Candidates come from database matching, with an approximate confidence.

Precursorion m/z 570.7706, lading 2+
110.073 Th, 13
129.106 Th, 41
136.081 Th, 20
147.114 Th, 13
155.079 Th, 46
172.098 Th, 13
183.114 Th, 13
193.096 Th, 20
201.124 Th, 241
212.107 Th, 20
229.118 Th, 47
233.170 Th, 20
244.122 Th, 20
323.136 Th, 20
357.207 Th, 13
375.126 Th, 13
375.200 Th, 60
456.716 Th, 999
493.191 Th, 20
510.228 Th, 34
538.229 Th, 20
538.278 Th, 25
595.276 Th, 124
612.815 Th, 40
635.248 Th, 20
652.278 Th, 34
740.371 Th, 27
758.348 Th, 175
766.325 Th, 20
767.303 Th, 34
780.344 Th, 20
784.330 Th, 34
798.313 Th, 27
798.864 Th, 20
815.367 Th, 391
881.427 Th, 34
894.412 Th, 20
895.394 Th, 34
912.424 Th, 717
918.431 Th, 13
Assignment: EVPGYGYNNK [very high]
Formula: C51H73N13O17
Precursor error: +1.7 ppm
Cleavages seen: 6 of 9
Annotated peaks: y8++ = 456.716, y8 = 912.424, y7 = 815.367, a2 = 201.124, y6 = 758.348, y5 = 595.276, y3 = 375.200, b2 = 229.118, PGYGYN internal = 652.278, y8-NH3 = 895.394, PGYGY internal = 538.229, y1 = 147.114

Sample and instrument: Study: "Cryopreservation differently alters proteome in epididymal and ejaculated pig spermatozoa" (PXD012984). The sample comes from Sus scrofa domesticus. Digestion protease: trypsin. The mass spectrometer was TripleTOF 5600.